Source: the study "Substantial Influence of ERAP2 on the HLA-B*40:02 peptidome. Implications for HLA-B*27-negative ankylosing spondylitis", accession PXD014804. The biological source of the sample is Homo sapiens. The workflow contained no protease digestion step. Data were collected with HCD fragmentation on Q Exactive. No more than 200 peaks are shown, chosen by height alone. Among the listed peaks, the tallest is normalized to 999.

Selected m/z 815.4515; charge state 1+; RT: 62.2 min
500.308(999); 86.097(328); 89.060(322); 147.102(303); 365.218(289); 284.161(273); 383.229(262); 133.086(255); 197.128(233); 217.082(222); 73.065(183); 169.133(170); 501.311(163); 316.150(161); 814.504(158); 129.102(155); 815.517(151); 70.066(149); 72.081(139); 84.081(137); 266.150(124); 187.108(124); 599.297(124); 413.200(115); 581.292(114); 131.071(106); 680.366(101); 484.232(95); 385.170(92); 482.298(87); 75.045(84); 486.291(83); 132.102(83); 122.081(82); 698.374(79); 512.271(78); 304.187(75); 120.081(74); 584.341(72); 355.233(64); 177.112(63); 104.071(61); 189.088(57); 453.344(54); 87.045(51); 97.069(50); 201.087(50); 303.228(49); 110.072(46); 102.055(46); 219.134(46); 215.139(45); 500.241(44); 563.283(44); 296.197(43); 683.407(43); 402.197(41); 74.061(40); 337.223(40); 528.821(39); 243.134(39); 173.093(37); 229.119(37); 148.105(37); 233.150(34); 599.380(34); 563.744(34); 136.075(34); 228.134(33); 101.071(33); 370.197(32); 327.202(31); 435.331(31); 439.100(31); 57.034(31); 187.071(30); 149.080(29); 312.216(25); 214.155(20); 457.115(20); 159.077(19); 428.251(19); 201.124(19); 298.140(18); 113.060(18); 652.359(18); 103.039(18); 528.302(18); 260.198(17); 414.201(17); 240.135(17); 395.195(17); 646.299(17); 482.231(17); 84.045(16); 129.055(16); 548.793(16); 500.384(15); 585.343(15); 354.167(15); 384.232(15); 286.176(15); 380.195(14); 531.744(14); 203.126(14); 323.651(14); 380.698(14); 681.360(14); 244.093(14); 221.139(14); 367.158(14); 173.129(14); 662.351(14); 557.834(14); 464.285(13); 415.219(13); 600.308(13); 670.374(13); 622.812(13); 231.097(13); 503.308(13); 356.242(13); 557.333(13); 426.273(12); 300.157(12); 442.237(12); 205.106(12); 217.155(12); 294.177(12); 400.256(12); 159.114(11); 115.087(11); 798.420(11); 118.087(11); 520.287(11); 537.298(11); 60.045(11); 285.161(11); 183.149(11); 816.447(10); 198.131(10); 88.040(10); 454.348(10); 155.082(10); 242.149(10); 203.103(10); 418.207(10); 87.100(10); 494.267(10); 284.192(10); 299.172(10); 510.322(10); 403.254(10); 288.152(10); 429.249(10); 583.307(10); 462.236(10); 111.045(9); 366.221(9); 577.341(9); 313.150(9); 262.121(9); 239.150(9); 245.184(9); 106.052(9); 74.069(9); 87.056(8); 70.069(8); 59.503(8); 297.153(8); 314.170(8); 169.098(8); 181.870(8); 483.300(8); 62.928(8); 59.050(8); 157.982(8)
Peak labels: 60.05 [a1], 70.07 [immonium P], 72.08 [immonium V], 84.05 [immonium E-H2O], 102.06 [immonium E], 118.09 [y1], 189.09 [a2], 217.08 [b2], 217.16 [y2], 266.15 [int(PVS-H2O)], 284.16 [int(PVS)], 285.16 [int(PVS) isotope], 286.18 [y3-H2O], 288.15 [a3], 296.20 [int(VPV)], 304.19 [y3], 316.15 [b3], 383.23 [int(VPVS)], 384.23 [int(VPVS) isotope], 395.20 [b4-H2O], 403.25 [y4], 413.20 [b4], 414.20 [b4 isotope], 482.30 [y5-H2O], 483.30 [y5-H2O isotope], 500.31 [y5], 501.31 [y5 isotope], 512.27 [b5], 581.29 [b6-H2O], 599.30 [b6], 599.38 [y6], 670.37 [a7], 680.37 [b7-H2O], 698.37 [b7], 798.42 [precursor-NH3]
Possible sequences:
* SEVPVSVV (near certain, 99%)
Mods: none
Chemical formula: C36H62N8O13
Calculated mass: 814.4436 Da
Intensity explained: 37%
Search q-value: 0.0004
Precursor neutral mass: 814.444 Da